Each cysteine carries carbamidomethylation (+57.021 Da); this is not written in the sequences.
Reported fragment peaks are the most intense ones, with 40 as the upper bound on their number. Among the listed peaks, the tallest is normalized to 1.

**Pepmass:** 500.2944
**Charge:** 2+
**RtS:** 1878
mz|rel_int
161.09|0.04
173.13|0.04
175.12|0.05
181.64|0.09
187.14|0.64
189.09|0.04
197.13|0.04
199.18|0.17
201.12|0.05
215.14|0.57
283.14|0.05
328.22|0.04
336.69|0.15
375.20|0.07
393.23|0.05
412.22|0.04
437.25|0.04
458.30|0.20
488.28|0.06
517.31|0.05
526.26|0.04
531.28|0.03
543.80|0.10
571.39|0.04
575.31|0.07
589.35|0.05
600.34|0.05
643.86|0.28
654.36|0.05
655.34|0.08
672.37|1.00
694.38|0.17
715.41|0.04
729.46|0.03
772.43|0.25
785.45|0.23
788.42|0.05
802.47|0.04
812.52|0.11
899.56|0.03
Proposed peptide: TLIPSLNNK
ID confidence: 99%
Elemental formula: C44H78N12O14; Mass error: -1.8 ppm; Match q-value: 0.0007; Measured neutral mass: 998.574 Da; Residues the ladder does not order: T1-L2, N7-K9
Ions assigned:
mz,ion
672.37,y6
187.14,a2
215.14,b2
785.45,y7
336.69,y6++
655.34,y6-NH3
575.31,y5
375.20,y3
488.28,y4
654.36,y6-H2O
201.12,internal SL
393.23,y7++
197.13,b2-H2O
328.22,b3
526.26,internal PSLNN
412.22,internal PSLN
173.13,internal SL-CO

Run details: Sample source (organism): Saccharomyces cerevisiae. The sample: strain: BY4741; material: isolated vacuoles; genotype: vps35 deletion; time: stationary phase. Proteolysis: trypsin. Note that the data were acquired on Orbitrap Eclipse with HCD fragmentation.